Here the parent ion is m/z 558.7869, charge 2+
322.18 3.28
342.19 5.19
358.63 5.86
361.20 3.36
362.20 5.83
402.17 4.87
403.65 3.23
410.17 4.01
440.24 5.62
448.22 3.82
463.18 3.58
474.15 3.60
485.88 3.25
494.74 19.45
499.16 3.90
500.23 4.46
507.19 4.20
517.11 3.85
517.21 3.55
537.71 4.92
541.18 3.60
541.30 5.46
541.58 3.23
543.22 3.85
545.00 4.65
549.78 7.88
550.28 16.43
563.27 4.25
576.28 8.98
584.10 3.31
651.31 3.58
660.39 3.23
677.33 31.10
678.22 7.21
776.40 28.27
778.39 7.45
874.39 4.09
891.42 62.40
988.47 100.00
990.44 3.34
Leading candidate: KPDVTQSWR, probability 0.99
Modified residues: none
Molecular formula: C49H77N15O15
Precursor mass error: -11.7 ppm
Intensity explained: 73%
Backbone bonds with an ion: 7 of 8
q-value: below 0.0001
Peptide ends: one end was not made by the enzyme
Residues the ladder does not order: W8-R9
Assignments: 361.20 = y(2) | 448.22 = y(3) | 576.28 = y(4) | 677.33 = y(5) | 776.40 = y(6) | 891.42 = y(7) | 988.47 = y(8) | 494.74 = y(8)++ | 440.24 = b(4) | 541.30 = b(5) | 874.39 = y(7)-NH3 | 549.78 = precursor-H2O++ | 550.28 = precursor-NH3++ | 402.17 = int. QSW

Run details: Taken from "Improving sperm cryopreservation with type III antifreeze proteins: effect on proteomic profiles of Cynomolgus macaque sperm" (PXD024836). Proteolysis: trypsin. MS instrument: timsTOF Pro.